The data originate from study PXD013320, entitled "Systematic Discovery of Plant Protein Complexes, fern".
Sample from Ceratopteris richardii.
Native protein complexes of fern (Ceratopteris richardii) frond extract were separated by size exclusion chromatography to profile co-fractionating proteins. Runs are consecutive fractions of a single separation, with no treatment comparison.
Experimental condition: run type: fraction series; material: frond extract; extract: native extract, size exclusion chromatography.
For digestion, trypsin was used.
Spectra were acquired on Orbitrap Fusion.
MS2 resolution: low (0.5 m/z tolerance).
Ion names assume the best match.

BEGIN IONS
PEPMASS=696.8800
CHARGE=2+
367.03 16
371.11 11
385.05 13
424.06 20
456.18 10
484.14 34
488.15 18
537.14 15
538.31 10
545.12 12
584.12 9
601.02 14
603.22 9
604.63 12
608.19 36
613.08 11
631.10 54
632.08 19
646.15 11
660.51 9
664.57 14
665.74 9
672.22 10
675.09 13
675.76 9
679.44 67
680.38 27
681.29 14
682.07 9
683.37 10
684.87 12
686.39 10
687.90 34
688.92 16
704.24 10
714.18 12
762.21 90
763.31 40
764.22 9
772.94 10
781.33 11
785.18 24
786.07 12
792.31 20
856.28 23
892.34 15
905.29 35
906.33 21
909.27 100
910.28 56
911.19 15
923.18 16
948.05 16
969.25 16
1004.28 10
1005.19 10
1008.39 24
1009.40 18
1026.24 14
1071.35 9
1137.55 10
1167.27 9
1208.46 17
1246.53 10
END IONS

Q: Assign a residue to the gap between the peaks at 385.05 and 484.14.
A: With a residue mass of 99.07, valine (V) matches the gap of 99.09.

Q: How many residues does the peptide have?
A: Length: 12 residues.

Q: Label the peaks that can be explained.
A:
- y6, 762.21
- y7 +F, 909.27
- y8 +V, 1008.39
- y9 +E, 1137.55
- y10 +A, 1208.46
- y10(2+), 604.63
- b4, 385.05
- b5 +V, 484.14
- b6 +F, 631.10
- b10, 1071.35
- y7-17, 892.34
- b4-18, 367.03
- b6-18, 613.08
- a5, 456.18
- a6, 603.22
- parent-18(2+), 687.90
- b6 isotope, 632.08
- y6 isotope, 763.31
- y7 isotope, 910.28
- y8 isotope, 1009.40

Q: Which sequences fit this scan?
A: AIAEVFPETLFR
Conf.: confident

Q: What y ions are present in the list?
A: y6, y7, y8, y9 and y10.